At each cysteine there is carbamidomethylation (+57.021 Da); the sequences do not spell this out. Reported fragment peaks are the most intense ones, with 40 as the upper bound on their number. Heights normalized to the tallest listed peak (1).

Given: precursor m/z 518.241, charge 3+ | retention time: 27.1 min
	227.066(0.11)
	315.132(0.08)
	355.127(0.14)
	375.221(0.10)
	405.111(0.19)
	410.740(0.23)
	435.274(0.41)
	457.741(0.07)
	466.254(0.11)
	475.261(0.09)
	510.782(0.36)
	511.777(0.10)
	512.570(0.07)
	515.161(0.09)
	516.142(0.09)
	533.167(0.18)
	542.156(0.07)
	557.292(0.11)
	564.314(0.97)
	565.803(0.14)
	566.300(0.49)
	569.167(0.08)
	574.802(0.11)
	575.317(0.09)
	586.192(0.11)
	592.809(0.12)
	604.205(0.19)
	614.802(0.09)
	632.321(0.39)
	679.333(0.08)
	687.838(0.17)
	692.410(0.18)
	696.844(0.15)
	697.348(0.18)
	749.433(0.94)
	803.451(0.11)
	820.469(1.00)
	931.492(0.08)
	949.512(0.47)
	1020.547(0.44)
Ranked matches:
* CEDQAEAGKEFLR (confidence 0.99)
PTMs: only the fixed ones
Molecular formula: C64H101N19O24S
Matched intensity: 88%
Bond coverage: 10 of 12
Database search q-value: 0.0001
Neutral mass: 1551.701 Da
Order not shown by the fragments: F11-R13
Matched peaks: 435.274: y3+ | 564.314: y4+ | 692.410: y5+ | 749.433: y6+ | 375.221: y6++ | 820.469: y7+ | 410.740: y7++ | 949.512: y8+ | 475.261: y8++ | 1020.547: y9+ | 510.782: y9++ | 574.802: y10++ | 632.321: y11++ | 696.844: y12++ | 405.111: b3+ | 533.167: b4+ | 604.205: b5+ | 803.451: y7-NH3+ | 931.492: y8-H2O+ | 466.254: y8-H2O++ | 565.803: y10-H2O++ | 566.300: y10-NH3++ | 687.838: y12-H2O++ | 515.161: b4-H2O+ | 516.142: b4-NH3+ | 586.192: b5-H2O+ | 512.570: prec-NH3+++ | 315.132: internal-DQA | 697.348: y12++ iso1

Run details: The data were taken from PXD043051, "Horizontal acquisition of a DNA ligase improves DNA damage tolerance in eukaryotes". Taxon: Adineta vaga. Sample conditions: material: whole animal soluble protein extract. enzyme=trypsin. The measurements were made on timsTOF Pro.